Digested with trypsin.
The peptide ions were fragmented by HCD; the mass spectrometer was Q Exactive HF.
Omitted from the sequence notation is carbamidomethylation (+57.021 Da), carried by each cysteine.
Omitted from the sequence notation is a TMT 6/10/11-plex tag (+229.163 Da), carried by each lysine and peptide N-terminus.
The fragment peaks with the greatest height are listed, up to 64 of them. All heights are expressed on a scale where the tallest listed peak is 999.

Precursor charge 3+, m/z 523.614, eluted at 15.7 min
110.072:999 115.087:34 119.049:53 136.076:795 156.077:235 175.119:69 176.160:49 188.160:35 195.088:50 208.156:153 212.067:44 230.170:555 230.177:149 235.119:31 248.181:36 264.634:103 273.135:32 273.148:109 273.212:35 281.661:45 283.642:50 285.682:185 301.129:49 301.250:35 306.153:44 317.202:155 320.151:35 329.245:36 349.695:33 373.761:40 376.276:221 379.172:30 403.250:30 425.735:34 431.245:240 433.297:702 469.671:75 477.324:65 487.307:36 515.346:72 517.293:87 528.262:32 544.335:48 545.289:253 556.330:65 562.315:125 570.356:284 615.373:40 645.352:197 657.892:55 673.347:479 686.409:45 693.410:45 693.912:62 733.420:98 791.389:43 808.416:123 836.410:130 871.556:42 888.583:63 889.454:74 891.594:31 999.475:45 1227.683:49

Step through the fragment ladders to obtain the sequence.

The precursor is at m/z 523.614, its charge is 3+, and its neutral mass is 1567.820 Da.

The y series goes from the C-terminus, and its starting value is water plus a proton (19.018):
y1 376.276: +357.258 = K(+229.16)
y2 433.297: +57.021 = G
y3 570.356: +137.059 = H
y4 733.420: +163.064 = Y
Delta (MH+ - last y): 835.41 = a gap that this step does not resolve

Here is the b series, read from the N-terminus and starting from a proton (1.007):
b1 317.202: +316.195 = S with the terminal +229.16
b2 431.245: +114.043 = N
b3 545.289: +114.044 = N
b4 673.347: +128.058 = Q
b5 836.410: +163.063 = Y
b6 999.475: +163.065 = Y
Final b -> MH+ less water: 551.34 = a gap that this step does not resolve

The matched peptide is SNNQYYHGK, calculated mass 1567.815 Da.

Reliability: 99%
Identified fragments:
- 110.072: Imm-H
- 136.076: Imm-Y
- 195.088: HG internal
- 230.170: whole tag
- 273.135: YH-CO internal
- 285.682: y(3)^2+
- 301.129: YH internal
- 317.202: b(1)
- 376.276: y(1)
- 403.250: a(2)
- 431.245: b(2)
- 433.297: y(2)
- 517.293: a(3)
- 528.262: b(3)-NH3
- 545.289: b(3)
- 570.356: y(3)
- 645.352: a(4)
- 673.347: b(4)
- 733.420: y(4)
- 808.416: a(5)
- 836.410: b(5)
- 999.475: b(6)